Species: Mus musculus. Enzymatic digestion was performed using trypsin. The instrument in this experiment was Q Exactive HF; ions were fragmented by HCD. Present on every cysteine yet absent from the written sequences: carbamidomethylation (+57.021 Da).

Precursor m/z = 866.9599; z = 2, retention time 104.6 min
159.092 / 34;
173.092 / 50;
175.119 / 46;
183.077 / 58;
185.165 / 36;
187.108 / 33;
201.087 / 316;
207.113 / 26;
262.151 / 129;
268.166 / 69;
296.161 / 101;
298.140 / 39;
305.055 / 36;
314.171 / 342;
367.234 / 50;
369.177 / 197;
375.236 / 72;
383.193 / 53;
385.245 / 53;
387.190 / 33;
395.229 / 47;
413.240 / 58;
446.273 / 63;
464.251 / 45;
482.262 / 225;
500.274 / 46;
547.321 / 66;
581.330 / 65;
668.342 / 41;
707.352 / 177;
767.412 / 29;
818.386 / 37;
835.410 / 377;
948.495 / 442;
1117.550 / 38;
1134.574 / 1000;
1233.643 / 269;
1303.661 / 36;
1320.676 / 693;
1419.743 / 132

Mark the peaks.
175.12: y1 +R, 262.15: y2 +S, 375.24: y3 +I, 446.27: y4 +A, 547.32: y5 +T, 707.35: y6 +C, 835.41: y7 +Q, 948.50: y8 +L, 1134.57: y9 +W, 1233.64: y10 +V, 1320.68: y11 +S, 1419.74: y12 +V, 201.09: b2 +EA, 314.17: b3 +L, 413.24: b4 +V, 500.27: b5 +S, 818.39: y7-NH3, 1117.55: y9-NH3, 183.08: b2-H2O, 296.16: b3-H2O, 395.23: b4-H2O, 482.26: b5-H2O, 581.33: b6-H2O, 767.41: b7-H2O, 173.09: a2, 385.25: a4, 187.11: int. VS, 159.09: imm W

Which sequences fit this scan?
1) EALVSVWLQCTAISR [99%]

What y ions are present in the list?
y1, y2, y3, y4, y5, y6, y7, y8, y9, y10, y11 and y12.